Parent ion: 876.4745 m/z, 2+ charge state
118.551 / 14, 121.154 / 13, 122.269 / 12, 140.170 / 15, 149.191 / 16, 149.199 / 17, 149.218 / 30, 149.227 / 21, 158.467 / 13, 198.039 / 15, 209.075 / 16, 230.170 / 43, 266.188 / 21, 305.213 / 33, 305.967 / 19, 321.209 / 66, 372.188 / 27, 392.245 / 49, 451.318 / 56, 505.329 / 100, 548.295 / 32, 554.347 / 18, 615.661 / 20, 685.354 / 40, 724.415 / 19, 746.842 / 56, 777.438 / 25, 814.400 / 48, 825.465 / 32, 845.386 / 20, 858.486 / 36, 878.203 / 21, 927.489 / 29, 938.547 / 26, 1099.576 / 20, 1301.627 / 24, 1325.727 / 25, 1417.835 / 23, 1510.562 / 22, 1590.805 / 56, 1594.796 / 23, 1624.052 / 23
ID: (tmtpro)-NEHELTASDK(tmtpro)
Confidence: 0.99
PTMs: a TMTpro tag on the N-terminus and a TMTpro tag on K10
Precursor mass error: -0.1 ppm
Share of listed intensity explained: 29%
Protein match: Titin (Ttn, A2ASS6)
Protein positions: 6348-6357
Order not fixed by the main ion series: N1-E2, S8-D9
Fragment ions: y1 (451.32); y4 (724.42); y5 (825.47); y6 (938.55); b2 (548.30); b3 (685.35); b4 (814.40); b5 (927.49); b7 (1099.58); b9 (1301.63); tag ion (305.21)

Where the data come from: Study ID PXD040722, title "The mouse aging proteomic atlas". The sample under study is from Mus musculus. Recorded for this sample: strain: C57BL/6J; genotype: wild type; mixed in run: ages 6, 15, 24 and 30 months. The digest was prepared with trypsin. The mass spectrometer used for acquisition was Orbitrap Fusion Lumos.